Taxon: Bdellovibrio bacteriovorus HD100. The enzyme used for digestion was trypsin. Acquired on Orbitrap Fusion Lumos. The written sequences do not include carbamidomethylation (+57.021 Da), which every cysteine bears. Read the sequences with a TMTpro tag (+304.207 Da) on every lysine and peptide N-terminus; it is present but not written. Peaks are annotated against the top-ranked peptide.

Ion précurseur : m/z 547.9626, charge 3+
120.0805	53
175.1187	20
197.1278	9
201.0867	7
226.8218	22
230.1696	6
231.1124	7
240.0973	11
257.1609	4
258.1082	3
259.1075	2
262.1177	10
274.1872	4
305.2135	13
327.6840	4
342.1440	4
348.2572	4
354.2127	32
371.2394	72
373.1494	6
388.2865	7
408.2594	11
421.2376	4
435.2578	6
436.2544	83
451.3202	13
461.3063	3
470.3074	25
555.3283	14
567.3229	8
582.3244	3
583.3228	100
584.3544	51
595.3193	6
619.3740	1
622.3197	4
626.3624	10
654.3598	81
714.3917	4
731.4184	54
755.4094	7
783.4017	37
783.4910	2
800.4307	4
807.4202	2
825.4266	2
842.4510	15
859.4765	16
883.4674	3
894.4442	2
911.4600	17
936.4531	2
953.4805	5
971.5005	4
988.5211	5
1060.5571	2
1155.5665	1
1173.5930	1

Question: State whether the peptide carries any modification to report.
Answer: No reportable modification.

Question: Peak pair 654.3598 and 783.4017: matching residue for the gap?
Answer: It works out to 129.0419, which fits glutamate (E) (residue mass 129.0426).

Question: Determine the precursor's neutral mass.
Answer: With 1.00728 as the proton mass, (m/z − 1.00728) × 3 = 1640.866 Da.

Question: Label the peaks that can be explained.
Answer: 175.1187 -> y_1+ +R, 274.1872 -> y_2+ +V, 371.2394 -> y_3+ +P, 470.3074 -> y_4+ +V, 584.3544 -> y_5+ +N, 731.4184 -> y_6+ +F, 859.4765 -> y_7+ +Q, 988.5211 -> y_8+ +E, 436.2544 -> b_1+ +M, 583.3228 -> b_2+ +F, 654.3598 -> b_3+ +A, 783.4017 -> b_4+ +E, 911.4600 -> b_5+ +Q, 257.1609 -> y_2-NH3+, 354.2127 -> y_3-NH3+, 567.3229 -> y_5-NH3+, 714.3917 -> y_6-NH3+, 842.4510 -> y_7-NH3+, 971.5005 -> y_8-NH3+, 408.2594 -> a_1+, 555.3283 -> a_2+, 626.3624 -> a_3+, 755.4094 -> a_4+, 883.4674 -> a_5+, 197.1278 -> int. VP, 201.0867 -> int. AE, 240.0973 -> int. EQ-H2O, 258.1082 -> int. EQ, 262.1177 -> int. FN, 120.0805 -> imm(F), 305.2135 -> whole tag

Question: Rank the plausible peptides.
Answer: MFAEQFNVPVR
Confidence in the match: 0.99

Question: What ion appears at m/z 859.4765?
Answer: m/z 859.4765 = y_7+; the last 7 residues (QFNVPVR), charge 1+.

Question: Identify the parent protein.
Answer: AMP nucleosidase (amn, Q6MNL5), residues 38 to 48.

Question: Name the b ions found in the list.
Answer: b1, b2, b3, b4 and b5.